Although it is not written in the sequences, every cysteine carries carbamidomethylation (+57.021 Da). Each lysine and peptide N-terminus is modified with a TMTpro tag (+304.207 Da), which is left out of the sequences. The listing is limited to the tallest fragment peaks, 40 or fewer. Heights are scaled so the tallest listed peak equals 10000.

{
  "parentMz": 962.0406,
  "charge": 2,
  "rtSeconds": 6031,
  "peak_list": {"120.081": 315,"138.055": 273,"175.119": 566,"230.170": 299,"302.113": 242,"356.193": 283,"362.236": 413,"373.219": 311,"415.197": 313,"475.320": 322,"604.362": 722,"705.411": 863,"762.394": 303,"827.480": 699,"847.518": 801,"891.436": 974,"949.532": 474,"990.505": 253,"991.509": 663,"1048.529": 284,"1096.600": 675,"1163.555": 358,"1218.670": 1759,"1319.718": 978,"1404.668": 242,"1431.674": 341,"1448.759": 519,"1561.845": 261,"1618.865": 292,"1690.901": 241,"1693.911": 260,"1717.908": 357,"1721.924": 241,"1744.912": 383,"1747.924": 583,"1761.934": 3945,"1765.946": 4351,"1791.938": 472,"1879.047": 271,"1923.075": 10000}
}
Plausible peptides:
1. GLETPFFPMILPTR	very strong, 99%
Mods: only the fixed ones | Elemental formula: C85[13C]7H144N18[15N]2O22S | Monoisotopic mass: 1922.0660 Da | Mass error: +0.3 ppm | Explained intensity: 53% | Backbone bonds with an ion: 8 of 13 | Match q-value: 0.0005 | Stretches of unproven order: P5-F6, P8-L11, P12-T13
Fragment annotation:
175.119	y1
373.219	y3
827.480	y7
1218.670	y10
1319.718	y11
1448.759	y12
1561.845	y13
362.236	b1
475.320	b2
604.362	b3
705.411	b4
949.532	b6
1096.600	b7
356.193	y3-NH3
1923.075	p
120.081	immonium F

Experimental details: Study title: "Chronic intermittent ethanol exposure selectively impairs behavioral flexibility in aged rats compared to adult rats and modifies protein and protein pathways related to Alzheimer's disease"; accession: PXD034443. Organism(s): Rattus norvegicus. Proteins were cut into peptides with trypsin. For these measurements the instrument was Q Exactive HF.